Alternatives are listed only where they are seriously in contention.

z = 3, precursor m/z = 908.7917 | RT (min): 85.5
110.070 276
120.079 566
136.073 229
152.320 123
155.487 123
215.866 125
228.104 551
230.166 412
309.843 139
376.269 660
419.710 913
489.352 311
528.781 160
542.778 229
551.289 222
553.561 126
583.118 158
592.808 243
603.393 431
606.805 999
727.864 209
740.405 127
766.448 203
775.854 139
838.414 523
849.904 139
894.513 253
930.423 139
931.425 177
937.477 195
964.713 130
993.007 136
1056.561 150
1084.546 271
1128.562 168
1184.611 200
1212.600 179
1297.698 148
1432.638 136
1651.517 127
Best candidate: (+229.16)-RSSYDVFQLEFNDGAYNIK(+229.16)
Reliability: confident, 99%
Modifications: a TMT 6/10/11-plex tag on the N-terminus and a TMT 6/10/11-plex tag on K19 | Molecular formula: C118[13C]8H188N28[15N]2O37 | Mass error: -15.7 ppm | Explained intensity: 64% | Bond coverage: 10 of 18 | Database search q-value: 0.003 | Source protein: Fascin (Fscn1, Q61553) | Protein's organism: Mus musculus | Precursor neutral mass: 2723.353 Da | Specificity: one end was not made by the enzyme | Order taken from the database: R1-D5, L9-E10, F11-D13, G14-A15
Fragment assignments:
110.070 276 unassigned
120.079 566 imm F
136.073 229 imm Y
152.320 123 unassigned
155.487 123 unassigned
215.866 125 unassigned
228.104 551 unassigned
230.166 412 cleaved tag
309.843 139 unassigned
376.269 660 y1
419.710 913 b5++
489.352 311 y2
528.781 160 unassigned
542.778 229 b7++
551.289 222 unassigned
553.561 126 unassigned
583.118 158 unassigned
592.808 243 unassigned
603.393 431 y3
606.805 999 b8++
727.864 209 b10++
740.405 127 unassigned
766.448 203 y4
775.854 139 unassigned
838.414 523 b5
849.904 139 b12-NH3++
894.513 253 y6
930.423 139 unassigned
931.425 177 unassigned
937.477 195 b6
964.713 130 unassigned
993.007 136 unassigned
1056.561 150 unassigned
1084.546 271 b7
1128.562 168 unassigned
1184.611 200 a8
1212.600 179 b8
1297.698 148 unassigned
1432.638 136 unassigned
1651.517 127 unassigned

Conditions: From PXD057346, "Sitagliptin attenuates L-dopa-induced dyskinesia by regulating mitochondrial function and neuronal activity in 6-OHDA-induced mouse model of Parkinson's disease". This sample is of Mus musculus origin. Peptides were produced with trypsin as the protease. Instrument: Orbitrap Exploris 240; fragmentation: HCD.